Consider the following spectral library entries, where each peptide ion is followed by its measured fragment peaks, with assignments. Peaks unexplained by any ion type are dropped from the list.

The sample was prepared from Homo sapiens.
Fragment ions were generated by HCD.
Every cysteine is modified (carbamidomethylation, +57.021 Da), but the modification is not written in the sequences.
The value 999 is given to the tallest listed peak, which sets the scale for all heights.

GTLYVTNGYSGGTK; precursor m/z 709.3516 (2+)
131.082		19 a2
136.076		259 Imm-Y
141.066		40 b2-H2O
147.113		18 y1
159.077		33 b2
235.145		150 int YV-CO
248.163		24 y2
249.160		160 int LY-CO
254.150		675 b3-H2O
263.140		84 int YV
272.161		236 b3
277.155		121 int LY
305.183		41 y3
362.203		156 y4
376.225		20 int LYV
407.230		151 a4
417.214		19 b4-H2O
435.225		167 b4
449.236		267 y5
506.299		53 a5
516.282		63 b5-H2O
534.296		33 b5
564.766		30 y11-H2O²⁺
573.774		14 y11²⁺
612.300		102 y6
651.304		14 y7-H2O
669.321		312 y7
765.353		14 y8-H2O
766.335		51 y8-NH3
783.365		303 y8
866.403		74 y9-H2O
867.394		114 y9-NH3
884.412		999 y9
965.473		51 y10-H2O
966.457		73 y10-NH3
983.479		663 y10
1129.526		51 y11-NH3
1146.543		353 y11
1259.630		20 y12
Assignment confidence: 0.99

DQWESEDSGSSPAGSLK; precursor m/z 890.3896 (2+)
159.092		378 Imm-W
227.067		107 b2-NH3
244.093		999 b2
316.129		121 int WE
404.252		135 y4
430.173		453 b3
559.214		157 b4
572.342		457 y6
803.427		463 y9
1005.476		231 y11
1134.533		218 y12
1221.575		700 y13
Assignment confidence: 0.99

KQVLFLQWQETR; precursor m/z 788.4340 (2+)
120.081		222 Imm-F
159.091		321 Imm-W
175.119		162 y1
200.139		132 int QV-CO
228.134		192 int QV
233.165		85 int LF-CO
239.150		299 b2-H2O
240.133		332 b2-NH3
257.161		174 b2
261.159		102 int LF
276.166		460 y2
338.218		204 b3-H2O
339.203		118 b3-NH3
341.216		142 int QVL
356.228		177 b3
469.313		129 b4
533.267		184 y4
616.379		170 b5
719.347		518 y5
829.394		97 y6-H2O
830.386		128 y6-NH3
847.404		505 y6
960.486		642 y7
1107.556		999 y8
1220.641		852 y9
1319.707		783 y10
1430.728		88 y11-NH3
1447.774		231 y11
Assignment confidence: 0.99

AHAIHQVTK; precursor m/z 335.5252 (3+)
101.072		123 Imm-Q
110.072		999 Imm-H
129.103		462 y1-H2O
130.087		303 y1-NH3
147.113		398 y1
181.109		204 a2
209.104		431 b2
229.143		46 y4-H2O²⁺
230.150		67 y2-H2O
248.161		188 y2
266.125		70 int HQ
280.141		166 b3
306.677		155 y5²⁺
311.847		190 y8³⁺
322.188		106 int HAI
329.674		185 b6²⁺
347.229		75 y3
363.219		40 y6²⁺
393.225		84 b4
398.738		61 y7²⁺
450.247		44 int AIHQ
458.261		107 y4-NH3
459.244		43 int HAIH
475.288		67 y4
530.284		77 b5
612.348		105 y5
Assignment confidence: 0.99